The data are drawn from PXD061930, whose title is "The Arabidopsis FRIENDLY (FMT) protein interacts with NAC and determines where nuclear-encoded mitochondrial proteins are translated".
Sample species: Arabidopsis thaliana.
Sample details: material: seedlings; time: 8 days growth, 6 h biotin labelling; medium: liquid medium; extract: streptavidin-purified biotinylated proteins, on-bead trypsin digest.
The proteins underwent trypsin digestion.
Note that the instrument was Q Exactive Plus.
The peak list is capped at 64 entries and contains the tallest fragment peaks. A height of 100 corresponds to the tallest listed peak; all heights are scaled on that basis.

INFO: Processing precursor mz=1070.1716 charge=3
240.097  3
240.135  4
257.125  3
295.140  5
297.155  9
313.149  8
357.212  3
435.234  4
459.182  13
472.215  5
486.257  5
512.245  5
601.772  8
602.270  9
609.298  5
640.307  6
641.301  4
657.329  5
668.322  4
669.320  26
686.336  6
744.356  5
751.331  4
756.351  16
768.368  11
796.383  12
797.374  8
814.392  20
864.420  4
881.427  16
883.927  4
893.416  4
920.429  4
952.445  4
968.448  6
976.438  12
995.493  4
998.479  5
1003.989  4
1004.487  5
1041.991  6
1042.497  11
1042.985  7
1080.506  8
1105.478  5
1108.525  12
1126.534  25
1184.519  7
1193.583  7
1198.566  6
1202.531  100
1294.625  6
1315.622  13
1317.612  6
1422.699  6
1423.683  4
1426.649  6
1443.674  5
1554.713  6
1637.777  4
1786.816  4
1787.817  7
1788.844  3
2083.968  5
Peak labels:
1202.53 y11
669.32 y6
1126.53 b10
814.39 b7
756.35 y7
459.18 y4
1315.62 y12
976.44 y9
796.38 b7-H2O
1108.53 b10-H2O
1042.50 y19²⁺ isotope
297.16 internal QPA
602.27 y11²⁺ isotope
797.37 b7-NH3
601.77 y11²⁺
313.15 internal QPS
1184.52 y11-H2O
1787.82 y16 isotope
686.34 b6
640.31 internal PAQSQQ
1294.63 b12
1426.65 y26²⁺
1041.99 y19²⁺
1317.61 y24-H2O²⁺
1554.71 y14-NH3
295.14 internal QPS-H2O
1004.49 b18²⁺ isotope
609.30 internal PSQPAQ
1443.67 y13
472.22 internal QSQQ
486.26 b4
512.25 internal PAQSQ
1105.48 y10
998.48 b9
240.14 b2-H2O
1637.78 b15
1786.82 y16
435.23 internal SPIH
668.32 b6-H2O
1003.99 b18²⁺
257.13 internal QQ
357.21 b3
Hits:
1. EKVEAEQPSQPAQSQQQLPEGYSPIHSSE (0.99)
Modifications: none
Molecular formula: C136H210N38O52
Calculated mass: 3207.4956 Da
Bonds covered: 17 of 28
Protein match: Binding partner of ACD11 1 (BPA1, Q9LFD5)
Organism: Arabidopsis thaliana
Observed mass: 3207.493 Da
Peptide ends: one end was not made by the enzyme
Residues the ladder does not order: E1-V3, A5-E6, P8-S9, P11-A12, S14-Q15, G21-Y22, P24-I25, H26-E29